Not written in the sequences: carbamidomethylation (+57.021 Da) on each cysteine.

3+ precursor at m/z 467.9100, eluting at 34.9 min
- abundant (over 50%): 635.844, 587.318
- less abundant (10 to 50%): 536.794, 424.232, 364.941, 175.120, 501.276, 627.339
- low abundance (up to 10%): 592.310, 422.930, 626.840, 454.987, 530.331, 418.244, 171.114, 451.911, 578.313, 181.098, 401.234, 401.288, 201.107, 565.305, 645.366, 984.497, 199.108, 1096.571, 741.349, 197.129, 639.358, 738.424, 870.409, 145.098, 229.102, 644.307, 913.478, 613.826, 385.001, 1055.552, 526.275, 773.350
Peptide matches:
- MPTAAERDEILR (probable)
PTMs: none; Calculated monoisotopic mass: 1400.7082 Da; Precursor error: -0.0 ppm; Taxon: Homo sapiens; Precursor neutral mass: 1400.708 Da; Stretches of unproven order: A5-E6
Marked peaks: internal PT-CO (171.114) | y1 (175.120) | internal PT-H2O (181.098) | internal PT (199.108) | a2 (201.107) | b2 (229.102) | y6^2 (401.234) | y3 (401.288) | y11^3 (424.232) | y8^2 (501.276) | y4 (530.331) | y9^2 (536.794) | y10-H2O^2 (578.313) | y10^2 (587.318) | y11-H2O^2 (626.840) | y11-H2O^2 M+1 (627.339) | y11^2 (635.844) | y5 (645.366) | y7-NH3 (913.478) | y9-NH3 (1055.552)

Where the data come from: Source organism: Homo sapiens. Ion dissociation was performed by HCD.